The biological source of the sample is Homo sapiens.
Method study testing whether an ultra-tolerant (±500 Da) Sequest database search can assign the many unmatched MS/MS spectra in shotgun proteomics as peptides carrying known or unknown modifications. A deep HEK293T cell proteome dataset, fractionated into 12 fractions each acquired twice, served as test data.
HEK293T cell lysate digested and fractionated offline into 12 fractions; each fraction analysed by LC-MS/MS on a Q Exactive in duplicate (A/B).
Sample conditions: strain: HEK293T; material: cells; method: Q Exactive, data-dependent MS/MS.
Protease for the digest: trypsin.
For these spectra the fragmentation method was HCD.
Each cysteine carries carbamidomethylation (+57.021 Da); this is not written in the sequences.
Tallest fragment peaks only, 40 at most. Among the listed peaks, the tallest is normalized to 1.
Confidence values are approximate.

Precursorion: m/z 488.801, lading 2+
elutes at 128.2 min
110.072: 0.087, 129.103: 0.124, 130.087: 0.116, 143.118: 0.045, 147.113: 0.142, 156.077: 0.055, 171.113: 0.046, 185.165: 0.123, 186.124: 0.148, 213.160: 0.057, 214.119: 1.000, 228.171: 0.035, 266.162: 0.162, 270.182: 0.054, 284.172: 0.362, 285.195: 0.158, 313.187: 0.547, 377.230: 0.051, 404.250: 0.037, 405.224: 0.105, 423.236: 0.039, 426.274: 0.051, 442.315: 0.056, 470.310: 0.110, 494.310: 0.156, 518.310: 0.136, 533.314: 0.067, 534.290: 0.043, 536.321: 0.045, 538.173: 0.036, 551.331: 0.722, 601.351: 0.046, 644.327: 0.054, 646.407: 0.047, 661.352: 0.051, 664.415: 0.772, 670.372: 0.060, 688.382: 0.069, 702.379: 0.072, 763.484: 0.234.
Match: [+43.0058]-GLVLGPIHK
How sure: high
Mods: carbamylation on the N-terminus
Chemical formula: C45H77N13O11
Source protein: Amino acid transporter heavy chain SLC3A2 (SLC3A2, P08195)
Location: 258-266
Residues the ladder does not order: G1-L2, P6-I7
Ion assignments: 214.119 is b2, 664.415 is y6, 551.331 is y5, 313.187 is b3, 284.172 is y2, 763.484 is y7, 266.162 is y2-18, 285.195 is a3, 494.310 is y4, 186.124 is a2, 147.113 is y1, 129.103 is y1-18, 185.165 is int(LV-28), 130.087 is y1-17, 405.224 is int(GPIH), 110.072 is H immonium, 213.160 is int(LV), 270.182 is int(VLG), 426.274 is b4, 171.113 is int(LG), 143.118 is int(LG-28)